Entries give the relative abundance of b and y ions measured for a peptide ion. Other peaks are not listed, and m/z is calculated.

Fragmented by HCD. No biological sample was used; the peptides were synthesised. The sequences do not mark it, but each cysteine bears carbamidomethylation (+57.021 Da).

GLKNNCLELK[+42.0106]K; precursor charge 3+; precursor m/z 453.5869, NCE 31
1. 147.113, 17 [y1]
2. 171.113, 18 [b2]
3. 264.150, 17 [b5^2+]
4. 299.208, 9 [b3]
5. 317.218, 70 [y2]
6. 344.166, 13 [b6^2+]
7. 430.302, 58 [y3]
8. 527.294, 25 [b5]
9. 559.345, 100 [y4]
10. 594.824, 41 [y9^2+]
11. 672.429, 36 [y5]
12. 687.324, 24 [b6]
13. 832.460, 5 [y6]
14. 946.503, 4 [y7]
15. 1042.535, 4 [b9]
16. 1060.546, 6 [y8]

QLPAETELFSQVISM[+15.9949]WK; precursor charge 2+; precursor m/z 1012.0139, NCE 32
1. 147.113, 16 [y1]
2. 242.150, 48 [b2]
3. 333.192, 36 [y2]
4. 339.203, 6 [b3]
5. 480.228, 16 [y3]
6. 539.282, 7 [b5]
7. 567.260, 92 [y4]
8. 680.344, 52 [y5]
9. 769.373, 5 [b7]
10. 779.412, 21 [y6]
11. 882.457, 22 [b8]
12. 891.443, 71 [y15^2+]
13. 907.471, 22 [y7]
14. 994.503, 100 [y8]
15. 1141.571, 68 [y9]
16. 1254.655, 28 [y10]
17. 1383.698, 20 [y11]
18. 1484.745, 22 [y12]

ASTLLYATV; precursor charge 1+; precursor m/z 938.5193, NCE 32
1. 118.086, 3 [y1]
2. 219.134, 29 [y2]
3. 260.124, 43 [b3]
4. 290.171, 6 [y3]
5. 373.208, 100 [b4]
6. 486.292, 45 [b5]
7. 649.356, 10 [b6]
8. 720.393, 6 [b7]
9. 821.440, 6 [b8]

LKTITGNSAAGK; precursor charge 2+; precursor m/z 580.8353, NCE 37
1. 147.113, 8 [y1]
2. 204.134, 24 [y2]
3. 242.186, 56 [b2]
4. 275.171, 28 [y3]
5. 343.234, 24 [b3]
6. 346.208, 17 [y4]
7. 433.241, 17 [y5]
8. 456.318, 2 [b4]
9. 524.293, 17 [y11^2+]
10. 547.283, 9 [y6]
11. 604.305, 39 [y7]
12. 705.353, 81 [y8]
13. 818.437, 44 [y9]
14. 919.484, 100 [y10]

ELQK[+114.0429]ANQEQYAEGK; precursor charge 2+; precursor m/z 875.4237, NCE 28
1. 147.113, 5 [y1]
2. 204.134, 51 [y2]
3. 243.134, 5 [b2]
4. 333.177, 32 [y3]
5. 371.193, 17 [b3]
6. 404.214, 45 [y4]
7. 567.277, 35 [y5]
8. 613.330, 11 [b4]
9. 684.367, 13 [b5]
10. 690.331, 28 [y11^2+]
11. 695.336, 22 [y6]
12. 754.360, 28 [y12^2+]
13. 798.410, 5 [b6]
14. 802.371, 2 [b13^2+]
15. 810.902, 7 [y13^2+]
16. 824.378, 27 [y7]
17. 926.469, 5 [b7]
18. 952.437, 23 [y8]
19. 1055.512, 5 [b8]
20. 1066.480, 79 [y9]
21. 1137.517, 100 [y10]
22. 1183.570, 7 [b9]
23. 1346.634, 5 [b10]
24. 1379.655, 36 [y11]
25. 1417.671, 6 [b11]
26. 1507.714, 3 [y12]
27. 1546.713, 5 [b12]

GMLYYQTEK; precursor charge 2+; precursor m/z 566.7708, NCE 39
1. 147.113, 48 [y1]
2. 189.069, 100 [b2]
3. 276.155, 27 [y2]
4. 302.153, 16 [b3]
5. 377.203, 93 [y3]
6. 505.262, 26 [y4]
7. 668.325, 76 [y5]
8. 831.388, 52 [y6]
9. 944.472, 15 [y7]

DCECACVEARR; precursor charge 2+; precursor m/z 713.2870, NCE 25
1. 175.119, 5 [y1]
2. 276.065, 3 [b2]
3. 402.257, 7 [y3]
4. 405.107, 2 [b3]
5. 431.222, 1 [y7^2+]
6. 511.237, 8 [y8^2+]
7. 565.138, 2 [b4]
8. 575.758, 2 [y9^2+]
9. 655.774, 100 [y10^2+]
10. 796.206, 1 [b6]
11. 1024.317, 3 [b8]
12. 1251.455, 3 [b10]

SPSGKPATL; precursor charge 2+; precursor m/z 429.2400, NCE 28
1. 132.102, 12 [y1]
2. 185.092, 34 [b2]
3. 233.150, 10 [y2]
4. 272.124, 4 [b3]
5. 363.693, 4 [b8^2+]
6. 385.724, 100 [y8^2+]
7. 401.239, 28 [y4]
8. 457.241, 3 [b5]
9. 529.334, 3 [y5]
10. 586.356, 18 [y6]
11. 625.330, 6 [b7]
12. 673.388, 71 [y7]
13. 726.378, 9 [b8]
14. 770.441, 5 [y8]

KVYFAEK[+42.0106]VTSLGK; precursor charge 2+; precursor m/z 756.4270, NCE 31
1. 147.113, 12 [y1]
2. 204.134, 42 [y2]
3. 228.171, 16 [b2]
4. 317.218, 14 [y3]
5. 391.234, 18 [b3]
6. 404.250, 23 [y4]
7. 454.747, 5 [b7^2+]
8. 487.779, 1 [y9^2+]
9. 505.298, 38 [y5]
10. 538.302, 12 [b4]
11. 554.805, 3 [b9^2+]
12. 561.314, 4 [y10^2+]
13. 604.366, 24 [y6]
14. 609.340, 7 [b5]
15. 642.845, 3 [y11^2+]
16. 738.382, 9 [b6]
17. 774.472, 22 [y7]
18. 903.515, 31 [y8]
19. 908.488, 14 [b7]
20. 974.552, 59 [y9]
21. 1007.556, 14 [b8]
22. 1108.604, 8 [b9]
23. 1121.620, 61 [y10]
24. 1195.636, 7 [b10]
25. 1284.683, 100 [y11]
26. 1308.720, 7 [b11]
27. 1365.741, 4 [b12]
28. 1383.752, 27 [y12]

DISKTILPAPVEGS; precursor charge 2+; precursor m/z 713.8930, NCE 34
1. 106.050, 19 [y1]
2. 163.071, 8 [y2]
3. 229.118, 18 [b2]
4. 292.114, 18 [y3]
5. 316.150, 4 [b3]
6. 386.234, 3 [b7^2+]
7. 391.182, 4 [y4]
8. 434.761, 13 [b8^2+]
9. 444.245, 9 [b4]
10. 470.279, 4 [b9^2+]
11. 488.235, 100 [y5]
12. 518.805, 10 [b10^2+]
13. 545.293, 15 [b5]
14. 559.272, 10 [y6]
15. 656.325, 40 [y7]
16. 658.377, 21 [b6]
17. 769.409, 12 [y8]
18. 771.461, 34 [b7]
19. 868.514, 3 [b8]
20. 939.551, 56 [b9]
21. 1036.604, 2 [b10]
22. 1135.672, 5 [b11]
23. 1198.668, 2 [y12]

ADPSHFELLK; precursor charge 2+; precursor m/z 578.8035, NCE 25
1. 147.113, 5 [y1]
2. 187.071, 4 [b2]
3. 260.197, 2 [y2]
4. 373.281, 2 [y3]
5. 393.729, 5 [y6^2+]
6. 437.245, 2 [y7^2+]
7. 485.771, 100 [y8^2+]
8. 543.285, 7 [y9^2+]
9. 649.392, 4 [y5]
10. 784.326, 1 [b7]
11. 786.451, 4 [y6]
12. 873.483, 4 [y7]
13. 897.410, 3 [b8]
14. 970.536, 9 [y8]
15. 1010.494, 3 [b9]